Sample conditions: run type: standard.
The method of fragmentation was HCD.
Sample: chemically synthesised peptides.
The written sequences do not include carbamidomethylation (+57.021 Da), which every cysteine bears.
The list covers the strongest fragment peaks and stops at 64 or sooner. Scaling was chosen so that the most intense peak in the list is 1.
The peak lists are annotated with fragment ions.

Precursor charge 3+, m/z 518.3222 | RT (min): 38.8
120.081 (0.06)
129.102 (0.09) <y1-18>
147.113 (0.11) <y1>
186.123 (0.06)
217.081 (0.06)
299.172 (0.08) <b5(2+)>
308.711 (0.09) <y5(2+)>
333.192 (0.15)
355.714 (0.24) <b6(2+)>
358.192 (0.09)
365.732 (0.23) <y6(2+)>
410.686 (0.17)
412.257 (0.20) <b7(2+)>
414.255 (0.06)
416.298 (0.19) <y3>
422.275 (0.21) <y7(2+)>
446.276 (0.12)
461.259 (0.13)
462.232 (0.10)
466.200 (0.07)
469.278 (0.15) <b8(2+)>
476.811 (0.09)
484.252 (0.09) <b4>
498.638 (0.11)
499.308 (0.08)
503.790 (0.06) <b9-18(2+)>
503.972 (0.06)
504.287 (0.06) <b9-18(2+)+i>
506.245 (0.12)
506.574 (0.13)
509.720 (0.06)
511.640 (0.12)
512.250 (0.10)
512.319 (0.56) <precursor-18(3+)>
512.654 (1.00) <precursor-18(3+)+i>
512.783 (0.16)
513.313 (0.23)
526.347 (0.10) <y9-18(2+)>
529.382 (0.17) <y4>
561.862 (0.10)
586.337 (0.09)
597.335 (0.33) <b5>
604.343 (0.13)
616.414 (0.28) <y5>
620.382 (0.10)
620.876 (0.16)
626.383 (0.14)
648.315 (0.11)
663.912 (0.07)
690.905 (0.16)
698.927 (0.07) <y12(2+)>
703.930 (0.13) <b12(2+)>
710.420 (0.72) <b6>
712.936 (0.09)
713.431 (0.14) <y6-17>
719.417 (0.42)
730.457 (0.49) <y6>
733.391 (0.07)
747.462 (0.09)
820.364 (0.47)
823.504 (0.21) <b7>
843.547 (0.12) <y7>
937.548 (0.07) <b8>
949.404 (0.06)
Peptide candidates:
1. RPTELLLNSLIRK, 99%
Mods: none
Calculated mass: 1551.9461 Da
Precursor error: -0.8 ppm
Share of listed intensity explained: 57%
Cleavages seen: 9 of 12
Order not shown by the fragments: P2-E4, I11-R12